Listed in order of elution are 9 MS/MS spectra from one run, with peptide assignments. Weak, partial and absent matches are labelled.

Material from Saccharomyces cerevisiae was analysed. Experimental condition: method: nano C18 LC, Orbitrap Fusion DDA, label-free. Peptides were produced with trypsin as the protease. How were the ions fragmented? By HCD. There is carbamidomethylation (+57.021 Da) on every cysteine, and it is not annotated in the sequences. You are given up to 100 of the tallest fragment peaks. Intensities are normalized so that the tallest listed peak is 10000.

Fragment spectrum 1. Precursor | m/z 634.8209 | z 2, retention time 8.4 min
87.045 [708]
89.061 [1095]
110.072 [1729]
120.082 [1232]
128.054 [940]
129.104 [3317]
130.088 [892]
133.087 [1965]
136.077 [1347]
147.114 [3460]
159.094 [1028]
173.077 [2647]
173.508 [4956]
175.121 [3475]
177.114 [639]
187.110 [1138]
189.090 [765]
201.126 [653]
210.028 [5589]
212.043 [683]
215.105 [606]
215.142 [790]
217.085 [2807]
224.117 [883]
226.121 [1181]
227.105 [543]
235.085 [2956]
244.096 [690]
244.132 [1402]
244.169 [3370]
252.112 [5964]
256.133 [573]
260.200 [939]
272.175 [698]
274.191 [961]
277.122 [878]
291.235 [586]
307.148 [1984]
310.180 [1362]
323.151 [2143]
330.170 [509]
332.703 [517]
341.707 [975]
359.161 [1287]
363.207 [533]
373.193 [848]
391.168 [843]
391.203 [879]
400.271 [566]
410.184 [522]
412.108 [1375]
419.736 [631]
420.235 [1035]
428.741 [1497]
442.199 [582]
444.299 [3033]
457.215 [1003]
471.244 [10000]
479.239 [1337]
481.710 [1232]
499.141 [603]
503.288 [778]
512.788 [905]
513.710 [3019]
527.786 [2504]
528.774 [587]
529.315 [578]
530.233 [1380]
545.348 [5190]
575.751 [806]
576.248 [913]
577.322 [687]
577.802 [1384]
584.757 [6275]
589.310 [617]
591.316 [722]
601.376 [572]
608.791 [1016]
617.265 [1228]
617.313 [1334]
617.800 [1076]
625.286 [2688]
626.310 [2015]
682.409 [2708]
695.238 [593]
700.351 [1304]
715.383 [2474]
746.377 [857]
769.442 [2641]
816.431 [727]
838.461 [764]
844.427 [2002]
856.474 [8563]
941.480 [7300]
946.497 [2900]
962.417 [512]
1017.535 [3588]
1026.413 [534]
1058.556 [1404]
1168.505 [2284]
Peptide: NHASINEENLK
Confidence: near certain
Chemical formula: C52H85N17O20; Calculated mass: 1267.6157 Da; Residues whose order the peaks leave open: N6-E7, E8-N9
Fragment ions: H immonium at 110.072, y1-18 at 129.104, y1-17 at 130.088, y1 at 147.114, a2 at 224.117, b2-17 at 235.085, b2 at 252.112, y2 at 260.200, b3 at 323.151, b4 at 410.184, y4 at 503.288, y10(2+) at 577.802, precursor-17(2+) at 626.310, y6 at 746.377, y8 at 946.497, y9 at 1017.535

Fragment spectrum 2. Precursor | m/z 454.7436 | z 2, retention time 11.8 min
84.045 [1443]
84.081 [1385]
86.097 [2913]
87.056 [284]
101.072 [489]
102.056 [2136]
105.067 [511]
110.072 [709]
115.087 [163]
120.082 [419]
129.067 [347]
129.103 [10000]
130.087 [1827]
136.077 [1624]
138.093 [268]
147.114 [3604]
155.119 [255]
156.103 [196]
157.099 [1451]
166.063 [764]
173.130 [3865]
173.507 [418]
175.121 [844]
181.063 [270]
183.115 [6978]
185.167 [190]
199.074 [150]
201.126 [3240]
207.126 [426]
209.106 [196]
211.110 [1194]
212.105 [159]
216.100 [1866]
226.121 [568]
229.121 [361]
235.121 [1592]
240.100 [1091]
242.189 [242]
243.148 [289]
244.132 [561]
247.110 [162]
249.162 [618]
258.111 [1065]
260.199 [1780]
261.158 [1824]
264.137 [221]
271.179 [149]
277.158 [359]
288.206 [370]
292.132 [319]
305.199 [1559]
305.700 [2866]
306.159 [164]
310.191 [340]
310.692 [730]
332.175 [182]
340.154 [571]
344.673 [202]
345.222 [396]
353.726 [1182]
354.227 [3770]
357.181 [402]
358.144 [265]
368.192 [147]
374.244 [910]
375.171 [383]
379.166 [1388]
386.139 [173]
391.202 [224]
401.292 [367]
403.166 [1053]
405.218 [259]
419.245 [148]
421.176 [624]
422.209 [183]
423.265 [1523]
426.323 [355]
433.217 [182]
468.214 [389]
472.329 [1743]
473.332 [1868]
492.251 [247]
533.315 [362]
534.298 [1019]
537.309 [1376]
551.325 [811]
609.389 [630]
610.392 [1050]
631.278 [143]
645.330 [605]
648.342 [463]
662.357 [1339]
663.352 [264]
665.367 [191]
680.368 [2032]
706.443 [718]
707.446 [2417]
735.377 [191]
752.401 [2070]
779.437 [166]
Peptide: EVEQYLK
Confidence: near certain
Chemical formula: C41H65N9O14; Calculated mass: 907.4651 Da; Residues whose order the peaks leave open: none
Fragment ions: E-18 immonium at 84.045, K-17 immonium at 84.081, L/I immonium at 86.097, Q immonium at 101.072, a1 at 102.056, y1-18 at 129.103, y1-17 at 130.087, Y immonium at 136.077, y1 at 147.114, a2 at 201.126, b2-18 at 211.110, b2 at 229.121, y2-18 at 242.189, y2 at 260.199, y5-17(2+) at 332.175, b3-18 at 340.154, int VEQ at 357.181, int EQY-18 at 403.166, int QYL at 405.218, int EQY at 421.176, y3 at 423.265, b4-18 at 468.214, y4-18 at 533.315, y4-17 at 534.298, y4 at 551.325, b5-18 at 631.278, y5-18 at 662.357, y5 at 680.368, y6 at 779.437

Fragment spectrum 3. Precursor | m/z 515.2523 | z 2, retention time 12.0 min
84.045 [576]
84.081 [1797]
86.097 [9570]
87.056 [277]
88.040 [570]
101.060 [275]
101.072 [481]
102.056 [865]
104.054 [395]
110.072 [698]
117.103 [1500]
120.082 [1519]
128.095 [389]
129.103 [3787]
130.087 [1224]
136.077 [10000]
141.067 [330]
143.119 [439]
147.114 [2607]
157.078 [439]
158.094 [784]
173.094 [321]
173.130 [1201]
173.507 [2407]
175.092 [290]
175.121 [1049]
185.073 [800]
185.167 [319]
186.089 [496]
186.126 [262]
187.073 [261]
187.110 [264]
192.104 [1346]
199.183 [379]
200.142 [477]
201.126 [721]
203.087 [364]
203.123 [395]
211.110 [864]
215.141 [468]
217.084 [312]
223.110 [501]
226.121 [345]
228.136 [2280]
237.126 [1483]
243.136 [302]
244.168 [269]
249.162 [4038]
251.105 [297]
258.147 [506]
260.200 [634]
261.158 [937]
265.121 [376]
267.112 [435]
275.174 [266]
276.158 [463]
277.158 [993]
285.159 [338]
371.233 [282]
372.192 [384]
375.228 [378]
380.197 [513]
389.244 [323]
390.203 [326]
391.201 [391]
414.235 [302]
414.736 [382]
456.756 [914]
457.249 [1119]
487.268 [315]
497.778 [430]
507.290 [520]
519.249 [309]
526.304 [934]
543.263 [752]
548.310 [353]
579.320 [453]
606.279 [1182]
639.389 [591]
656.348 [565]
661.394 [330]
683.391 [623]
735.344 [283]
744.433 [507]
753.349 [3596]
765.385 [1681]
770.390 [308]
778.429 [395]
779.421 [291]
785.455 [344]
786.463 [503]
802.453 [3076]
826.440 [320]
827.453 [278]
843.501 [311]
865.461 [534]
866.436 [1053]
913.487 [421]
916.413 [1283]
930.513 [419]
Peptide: IYFSEENK
Confidence: near certain
Chemical formula: C47H68N10O16; Calculated mass: 1028.4815 Da; Residues whose order the peaks leave open: none
Fragment ions: E-18 immonium at 84.045, K-17 immonium at 84.081, L/I immonium at 86.097, N immonium at 87.056, E immonium at 102.056, F immonium at 120.082, y1-18 at 129.103, y1-17 at 130.087, Y immonium at 136.077, y1 at 147.114, int SE at 217.084, a2 at 249.162, y2 at 261.158, b2 at 277.158, y3-18 at 372.192, y3 at 390.203, y4 at 519.249, y5 at 606.279, y6-18 at 735.344, y6 at 753.349, y7 at 916.413

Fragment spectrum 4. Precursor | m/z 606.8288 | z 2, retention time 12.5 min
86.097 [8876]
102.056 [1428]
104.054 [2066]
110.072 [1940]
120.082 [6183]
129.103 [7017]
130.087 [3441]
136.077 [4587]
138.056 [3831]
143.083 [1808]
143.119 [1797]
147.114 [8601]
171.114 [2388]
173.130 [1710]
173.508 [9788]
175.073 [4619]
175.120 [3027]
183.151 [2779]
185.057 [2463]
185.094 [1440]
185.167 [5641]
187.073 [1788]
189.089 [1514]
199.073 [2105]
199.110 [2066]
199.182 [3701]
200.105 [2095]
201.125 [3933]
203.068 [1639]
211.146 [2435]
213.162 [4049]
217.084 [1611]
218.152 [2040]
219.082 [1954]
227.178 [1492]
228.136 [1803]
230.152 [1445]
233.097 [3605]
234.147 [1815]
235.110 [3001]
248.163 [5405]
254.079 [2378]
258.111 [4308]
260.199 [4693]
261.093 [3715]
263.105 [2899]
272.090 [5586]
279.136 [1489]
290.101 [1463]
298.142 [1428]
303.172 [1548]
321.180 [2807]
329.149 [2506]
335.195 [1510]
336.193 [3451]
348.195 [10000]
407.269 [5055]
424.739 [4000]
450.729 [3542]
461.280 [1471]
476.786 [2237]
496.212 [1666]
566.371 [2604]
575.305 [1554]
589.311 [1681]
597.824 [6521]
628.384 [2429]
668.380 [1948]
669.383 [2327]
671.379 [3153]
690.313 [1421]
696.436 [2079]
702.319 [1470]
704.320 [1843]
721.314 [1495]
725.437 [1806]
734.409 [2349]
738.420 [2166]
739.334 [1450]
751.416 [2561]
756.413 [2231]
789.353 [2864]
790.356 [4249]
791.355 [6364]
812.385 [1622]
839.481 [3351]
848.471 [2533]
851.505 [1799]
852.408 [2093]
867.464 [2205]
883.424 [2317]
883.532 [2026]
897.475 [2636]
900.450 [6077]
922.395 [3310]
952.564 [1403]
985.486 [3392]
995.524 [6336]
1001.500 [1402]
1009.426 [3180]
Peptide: EMLNHNLITK
Confidence: near certain
Chemical formula: C52H89N15O16S; Calculated mass: 1211.6332 Da; Residues whose order the peaks leave open: E1-M2, H5-L7
Fragment ions: L/I immonium at 86.097, a1 at 102.056, M immonium at 104.054, H immonium at 110.072, y1-18 at 129.103, y1-17 at 130.087, y1 at 147.114, y2-18 at 230.152, a2 at 233.097, y2 at 248.163, b2 at 261.093, y8(2+) at 476.786, precursor-18(2+) at 597.824, b6-18 at 721.314, y6 at 725.437, y7 at 839.481, b7 at 852.408, y8 at 952.564

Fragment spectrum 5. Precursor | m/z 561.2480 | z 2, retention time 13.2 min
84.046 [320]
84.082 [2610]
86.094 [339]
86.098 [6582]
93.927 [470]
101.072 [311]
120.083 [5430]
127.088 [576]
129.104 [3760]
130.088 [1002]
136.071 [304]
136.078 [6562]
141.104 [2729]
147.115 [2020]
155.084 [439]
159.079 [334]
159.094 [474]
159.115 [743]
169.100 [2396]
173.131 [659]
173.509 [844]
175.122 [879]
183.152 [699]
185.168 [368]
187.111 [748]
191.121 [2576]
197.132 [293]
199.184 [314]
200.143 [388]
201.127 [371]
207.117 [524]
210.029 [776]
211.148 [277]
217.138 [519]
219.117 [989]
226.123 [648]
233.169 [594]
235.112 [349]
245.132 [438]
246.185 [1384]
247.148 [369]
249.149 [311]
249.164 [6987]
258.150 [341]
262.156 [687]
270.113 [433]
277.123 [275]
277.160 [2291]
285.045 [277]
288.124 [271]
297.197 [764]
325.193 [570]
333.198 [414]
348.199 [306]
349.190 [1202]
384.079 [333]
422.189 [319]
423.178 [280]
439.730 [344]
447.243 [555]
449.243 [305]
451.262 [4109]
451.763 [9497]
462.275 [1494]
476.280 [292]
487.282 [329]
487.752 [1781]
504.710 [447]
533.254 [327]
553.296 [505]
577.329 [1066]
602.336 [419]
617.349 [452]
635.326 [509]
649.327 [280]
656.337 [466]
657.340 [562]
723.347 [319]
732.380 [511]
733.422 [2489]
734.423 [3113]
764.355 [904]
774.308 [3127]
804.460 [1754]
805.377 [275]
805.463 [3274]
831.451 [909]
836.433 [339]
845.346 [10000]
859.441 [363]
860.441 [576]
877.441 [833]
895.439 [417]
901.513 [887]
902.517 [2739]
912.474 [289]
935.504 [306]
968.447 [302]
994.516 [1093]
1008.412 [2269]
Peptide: no reliable match

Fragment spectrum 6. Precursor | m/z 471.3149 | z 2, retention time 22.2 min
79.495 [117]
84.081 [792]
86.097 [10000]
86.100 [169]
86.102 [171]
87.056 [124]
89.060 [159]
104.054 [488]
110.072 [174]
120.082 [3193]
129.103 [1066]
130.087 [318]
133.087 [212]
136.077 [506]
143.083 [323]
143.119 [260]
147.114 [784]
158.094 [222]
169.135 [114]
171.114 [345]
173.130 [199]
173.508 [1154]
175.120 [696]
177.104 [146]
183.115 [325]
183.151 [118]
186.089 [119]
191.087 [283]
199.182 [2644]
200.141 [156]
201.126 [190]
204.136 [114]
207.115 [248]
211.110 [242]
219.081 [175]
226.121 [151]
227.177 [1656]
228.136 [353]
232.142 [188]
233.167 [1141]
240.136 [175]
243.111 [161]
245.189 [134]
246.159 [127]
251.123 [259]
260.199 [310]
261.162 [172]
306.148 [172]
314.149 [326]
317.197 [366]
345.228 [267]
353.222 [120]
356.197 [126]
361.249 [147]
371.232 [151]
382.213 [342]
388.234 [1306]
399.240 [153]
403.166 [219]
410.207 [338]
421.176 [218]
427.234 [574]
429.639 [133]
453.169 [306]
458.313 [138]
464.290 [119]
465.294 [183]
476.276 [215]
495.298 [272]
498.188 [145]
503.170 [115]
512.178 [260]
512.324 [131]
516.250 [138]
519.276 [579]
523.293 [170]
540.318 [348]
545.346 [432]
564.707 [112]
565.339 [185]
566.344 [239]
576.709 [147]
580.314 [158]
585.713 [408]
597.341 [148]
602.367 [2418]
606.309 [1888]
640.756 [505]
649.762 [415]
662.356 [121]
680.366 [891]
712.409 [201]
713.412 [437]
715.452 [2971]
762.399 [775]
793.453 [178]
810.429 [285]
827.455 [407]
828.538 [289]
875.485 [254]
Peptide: LLIGSIIGR
Confidence: near certain
Chemical formula: C43H80N12O11; Calculated mass: 940.6070 Da; Residues whose order the peaks leave open: none
Fragment ions: L/I immonium at 86.097, int IG-28 at 143.119, y1-17 at 158.094, int IG at 171.114, int SI-28 at 173.130, y1 at 175.120, int SI-18 at 183.115, a2 at 199.182, int SI at 201.126, b2 at 227.177, y2 at 232.142, y3 at 345.228, int LIGS at 371.232, y4 at 458.313, y5 at 545.346, y6 at 602.367, y7 at 715.452, y8 at 828.538

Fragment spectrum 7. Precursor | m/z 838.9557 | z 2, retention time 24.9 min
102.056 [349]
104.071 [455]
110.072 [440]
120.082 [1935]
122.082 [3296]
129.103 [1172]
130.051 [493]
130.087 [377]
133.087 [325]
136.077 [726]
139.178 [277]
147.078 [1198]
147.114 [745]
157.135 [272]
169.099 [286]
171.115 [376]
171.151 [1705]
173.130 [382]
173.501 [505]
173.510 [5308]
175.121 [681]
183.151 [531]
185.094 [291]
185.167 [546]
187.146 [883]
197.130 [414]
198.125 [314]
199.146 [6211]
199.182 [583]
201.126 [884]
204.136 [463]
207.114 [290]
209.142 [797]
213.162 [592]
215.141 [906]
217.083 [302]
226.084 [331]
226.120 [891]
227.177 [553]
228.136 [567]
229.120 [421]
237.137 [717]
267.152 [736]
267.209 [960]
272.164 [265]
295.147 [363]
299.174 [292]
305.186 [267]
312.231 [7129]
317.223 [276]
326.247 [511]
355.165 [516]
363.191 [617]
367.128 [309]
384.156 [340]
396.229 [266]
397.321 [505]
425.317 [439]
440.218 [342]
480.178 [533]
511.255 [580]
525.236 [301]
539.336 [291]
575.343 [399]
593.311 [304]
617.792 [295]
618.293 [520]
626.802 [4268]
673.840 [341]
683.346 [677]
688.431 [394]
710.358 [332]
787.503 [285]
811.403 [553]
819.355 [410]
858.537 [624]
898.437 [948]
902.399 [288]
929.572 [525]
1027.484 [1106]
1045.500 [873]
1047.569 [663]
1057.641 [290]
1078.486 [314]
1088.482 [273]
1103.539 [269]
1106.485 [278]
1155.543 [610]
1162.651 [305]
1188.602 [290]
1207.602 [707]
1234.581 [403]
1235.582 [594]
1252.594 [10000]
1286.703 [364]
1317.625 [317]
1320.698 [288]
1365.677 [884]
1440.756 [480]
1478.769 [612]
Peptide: VVLLPQESTFETWK
Confidence: near certain
Chemical formula: C79H121N17O23; Calculated mass: 1675.8821 Da; Residues whose order the peaks leave open: F10-W13
Fragment ions: E immonium at 102.056, F immonium at 120.082, y1-18 at 129.103, y1-17 at 130.087, y1 at 147.114, a2 at 171.151, int VL-28 at 185.167, int PQ-28 at 198.125, b2 at 199.146, int LL-28 at 199.182, int VL at 213.162, int ES at 217.083, int PQ at 226.120, int LL at 227.177, b3 at 312.231, int VLL at 326.247, int PQE at 355.165, a4 at 397.321, b4 at 425.317, y10-18(2+) at 617.792, y10-17(2+) at 618.293, y10(2+) at 626.802, y11(2+) at 683.346, y5 at 710.358, y6 at 811.403, y7 at 898.437, y8 at 1027.484, y9 at 1155.543, y10-18 at 1234.581, y10-17 at 1235.582, y10 at 1252.594, y11 at 1365.677, y12 at 1478.769

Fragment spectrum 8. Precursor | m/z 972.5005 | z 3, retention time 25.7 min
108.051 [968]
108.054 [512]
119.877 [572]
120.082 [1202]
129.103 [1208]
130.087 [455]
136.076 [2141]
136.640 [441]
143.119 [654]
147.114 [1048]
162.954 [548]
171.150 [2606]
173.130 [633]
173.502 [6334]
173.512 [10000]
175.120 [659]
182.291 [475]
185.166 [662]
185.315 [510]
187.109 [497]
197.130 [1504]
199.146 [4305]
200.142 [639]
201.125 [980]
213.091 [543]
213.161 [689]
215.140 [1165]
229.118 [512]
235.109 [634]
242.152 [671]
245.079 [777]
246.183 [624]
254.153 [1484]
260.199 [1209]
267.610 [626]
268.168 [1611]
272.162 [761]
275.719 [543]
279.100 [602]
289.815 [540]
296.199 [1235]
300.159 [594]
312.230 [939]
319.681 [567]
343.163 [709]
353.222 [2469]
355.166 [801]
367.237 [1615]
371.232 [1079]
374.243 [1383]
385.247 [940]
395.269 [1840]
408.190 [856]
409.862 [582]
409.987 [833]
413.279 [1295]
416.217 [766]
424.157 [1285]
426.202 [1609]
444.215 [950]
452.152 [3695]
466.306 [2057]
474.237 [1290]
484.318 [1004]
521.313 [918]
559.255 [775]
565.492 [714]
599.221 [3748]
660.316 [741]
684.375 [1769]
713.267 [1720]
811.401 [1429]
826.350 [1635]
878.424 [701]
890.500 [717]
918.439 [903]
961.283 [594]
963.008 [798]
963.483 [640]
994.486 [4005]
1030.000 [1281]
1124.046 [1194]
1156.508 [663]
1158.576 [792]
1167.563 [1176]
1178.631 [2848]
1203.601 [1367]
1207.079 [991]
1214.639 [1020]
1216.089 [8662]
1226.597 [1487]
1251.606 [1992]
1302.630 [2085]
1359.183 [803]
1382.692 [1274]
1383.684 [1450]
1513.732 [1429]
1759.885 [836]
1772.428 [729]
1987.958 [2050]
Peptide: no reliable match

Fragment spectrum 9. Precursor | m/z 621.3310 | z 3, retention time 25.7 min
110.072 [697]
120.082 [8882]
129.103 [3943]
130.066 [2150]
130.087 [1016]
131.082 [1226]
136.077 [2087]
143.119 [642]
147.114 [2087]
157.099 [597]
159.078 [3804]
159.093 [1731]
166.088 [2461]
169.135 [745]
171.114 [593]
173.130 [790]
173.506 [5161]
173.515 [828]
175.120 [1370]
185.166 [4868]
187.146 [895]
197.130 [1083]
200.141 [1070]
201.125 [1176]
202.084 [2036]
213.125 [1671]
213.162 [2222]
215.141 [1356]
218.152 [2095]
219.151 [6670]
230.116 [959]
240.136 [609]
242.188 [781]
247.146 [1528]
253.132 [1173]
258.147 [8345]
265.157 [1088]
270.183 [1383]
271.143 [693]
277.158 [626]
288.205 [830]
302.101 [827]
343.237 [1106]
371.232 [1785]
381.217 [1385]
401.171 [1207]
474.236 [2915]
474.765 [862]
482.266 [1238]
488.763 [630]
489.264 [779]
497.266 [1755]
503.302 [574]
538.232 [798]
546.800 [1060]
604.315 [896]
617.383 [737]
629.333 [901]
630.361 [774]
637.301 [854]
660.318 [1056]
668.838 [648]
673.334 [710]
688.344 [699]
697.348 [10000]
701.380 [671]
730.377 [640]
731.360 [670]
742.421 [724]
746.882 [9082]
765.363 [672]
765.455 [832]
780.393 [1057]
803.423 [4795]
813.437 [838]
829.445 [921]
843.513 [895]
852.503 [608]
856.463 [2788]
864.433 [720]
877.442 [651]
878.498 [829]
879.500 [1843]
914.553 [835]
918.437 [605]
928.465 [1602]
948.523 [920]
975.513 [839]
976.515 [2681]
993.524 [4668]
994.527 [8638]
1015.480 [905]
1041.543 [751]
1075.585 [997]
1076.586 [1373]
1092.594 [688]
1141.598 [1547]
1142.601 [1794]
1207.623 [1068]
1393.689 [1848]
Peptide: unassigned